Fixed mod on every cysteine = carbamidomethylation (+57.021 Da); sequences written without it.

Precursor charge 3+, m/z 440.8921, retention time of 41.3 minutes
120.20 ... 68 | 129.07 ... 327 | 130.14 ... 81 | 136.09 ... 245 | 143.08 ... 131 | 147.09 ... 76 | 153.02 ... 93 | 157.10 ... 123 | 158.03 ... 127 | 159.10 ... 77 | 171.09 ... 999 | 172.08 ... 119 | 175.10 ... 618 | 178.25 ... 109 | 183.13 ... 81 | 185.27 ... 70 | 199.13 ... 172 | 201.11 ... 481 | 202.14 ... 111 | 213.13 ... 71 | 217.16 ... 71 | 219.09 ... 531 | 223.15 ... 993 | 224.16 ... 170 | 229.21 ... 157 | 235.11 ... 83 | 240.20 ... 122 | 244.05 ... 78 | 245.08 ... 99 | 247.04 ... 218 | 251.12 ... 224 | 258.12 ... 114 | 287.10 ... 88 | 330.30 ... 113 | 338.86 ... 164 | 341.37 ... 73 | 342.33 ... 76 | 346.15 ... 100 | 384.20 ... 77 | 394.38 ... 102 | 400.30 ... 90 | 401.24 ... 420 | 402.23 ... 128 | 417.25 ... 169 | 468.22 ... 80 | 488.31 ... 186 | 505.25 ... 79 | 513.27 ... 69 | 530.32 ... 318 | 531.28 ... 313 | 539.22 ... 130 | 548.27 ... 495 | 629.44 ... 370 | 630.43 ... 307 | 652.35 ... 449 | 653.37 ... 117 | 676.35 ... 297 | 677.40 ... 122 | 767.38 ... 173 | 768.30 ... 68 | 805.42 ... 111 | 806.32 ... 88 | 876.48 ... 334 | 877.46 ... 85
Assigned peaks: 120.20 -> immonium F | 157.10 -> y1-H2O | 158.03 -> y1-NH3 | 175.10 -> y1 | 201.11 -> y3++ | 219.09 -> a2 | 247.04 -> b2 | 338.86 -> y5++ | 346.15 -> b3 | 384.20 -> y3-NH3 | 394.38 -> y6-H2O++ | 401.24 -> y3 | 402.23 -> y3 isotope | 417.25 -> a4 | 488.31 -> y8++ | 548.27 -> y4 | 676.35 -> y5 | 677.40 -> y5 isotope | 805.42 -> y6 | 876.48 -> y7 | 877.46 -> y7 isotope
Top candidate: DMVVAEKFPER
Probability: 99%
PTMs: none
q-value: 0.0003
Species: Mycolicibacterium smegmatis
Precursor neutral mass: 1319.654 Da
Residues whose order the peaks leave open: D1-M2, P9-E10

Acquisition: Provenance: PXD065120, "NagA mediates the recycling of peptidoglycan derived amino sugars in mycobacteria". The sample is from Mycolicibacterium smegmatis. Recorded for this sample: material: whole cells; medium: Middlebrook 7H9; time: mid-exponential phase (OD600 0.8); genotype: nagA deletion mutant. Proteolysis: trypsin. Source instrument: Orbitrap Fusion. The fragment scans are low resolution (about ±0.5 m/z).